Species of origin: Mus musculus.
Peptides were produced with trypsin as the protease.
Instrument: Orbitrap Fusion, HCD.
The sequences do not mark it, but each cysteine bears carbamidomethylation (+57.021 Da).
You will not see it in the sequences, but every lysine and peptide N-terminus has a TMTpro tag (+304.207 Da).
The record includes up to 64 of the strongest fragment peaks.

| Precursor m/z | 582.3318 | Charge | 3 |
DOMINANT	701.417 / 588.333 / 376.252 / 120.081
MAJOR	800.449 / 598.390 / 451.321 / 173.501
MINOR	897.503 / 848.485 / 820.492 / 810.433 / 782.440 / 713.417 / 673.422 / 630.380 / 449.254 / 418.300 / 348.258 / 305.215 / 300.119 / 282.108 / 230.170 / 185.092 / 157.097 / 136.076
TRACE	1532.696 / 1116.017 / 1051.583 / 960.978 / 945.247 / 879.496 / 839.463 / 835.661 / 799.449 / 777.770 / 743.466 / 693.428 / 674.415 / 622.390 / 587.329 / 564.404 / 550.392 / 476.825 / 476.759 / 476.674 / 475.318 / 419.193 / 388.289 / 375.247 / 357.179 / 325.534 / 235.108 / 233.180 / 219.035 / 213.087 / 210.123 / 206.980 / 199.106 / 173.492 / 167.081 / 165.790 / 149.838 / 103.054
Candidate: APDLFPSDFK (0.99)
Modifications: only the fixed ones
Elemental formula: C70[13C]14H127N13[15N]4O22
Theoretical neutral mass: 1743.9693 Da
Precursor mass error: +2.5 ppm
Matched intensity: 81%
Backbone bonds with an ion: 8 of 9
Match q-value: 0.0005
Protein: Transcription initiation factor IIB (Gtf2b, P62915)
Residues: 296-305
Organism: Mus musculus
Observed mass: 1743.974 Da
Order not fixed by the main ion series: P2-D3
Fragment matches:
120.081,immonium F
157.097,int PS-CO
167.081,int PS-H2O
185.092,int PS
213.087,int PD
282.108,int PSD-H2O
300.119,int PSD
305.215,cleaved tag
348.258,a1
376.252,b1
449.254,y5++
451.321,y1
588.333,b3
598.390,y2
673.422,a4
701.417,b4
713.417,y3
782.440,y4-H2O
800.449,y4
820.492,a5
848.485,b5
879.496,y5-H2O
897.503,y5